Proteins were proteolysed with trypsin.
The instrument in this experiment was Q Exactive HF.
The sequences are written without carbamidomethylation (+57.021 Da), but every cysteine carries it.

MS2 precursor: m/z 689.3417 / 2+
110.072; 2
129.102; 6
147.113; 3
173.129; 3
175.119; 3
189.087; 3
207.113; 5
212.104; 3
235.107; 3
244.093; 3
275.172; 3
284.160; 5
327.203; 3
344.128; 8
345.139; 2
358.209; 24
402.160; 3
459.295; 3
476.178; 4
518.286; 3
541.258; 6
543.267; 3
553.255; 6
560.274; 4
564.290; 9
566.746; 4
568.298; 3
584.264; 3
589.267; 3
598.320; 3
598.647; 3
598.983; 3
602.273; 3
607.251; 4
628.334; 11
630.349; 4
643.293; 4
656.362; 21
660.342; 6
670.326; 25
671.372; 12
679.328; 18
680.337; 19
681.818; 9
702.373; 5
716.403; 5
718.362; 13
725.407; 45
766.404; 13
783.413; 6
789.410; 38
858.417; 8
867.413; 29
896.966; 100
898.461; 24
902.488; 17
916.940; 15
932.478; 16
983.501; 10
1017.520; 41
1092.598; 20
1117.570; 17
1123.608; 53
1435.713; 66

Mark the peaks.
y1 +K 147.113; y2 +Q 275.172; y4 +AI 459.295; y6 +NE 702.373; y7 +S 789.410; y8 +L 902.488; y9 +D 1017.520; b4 476.178; b5 +L 589.267; y1-H2O 129.102; y10-H2O++ 564.290; b3-NH3 344.128; precursor-H2O++ 680.337

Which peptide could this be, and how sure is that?
MTQDLSNEAIQK (90%)

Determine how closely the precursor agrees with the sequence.
Error in ppm: +6.0 (calculated m/z 689.3376).

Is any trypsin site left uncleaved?
No, none.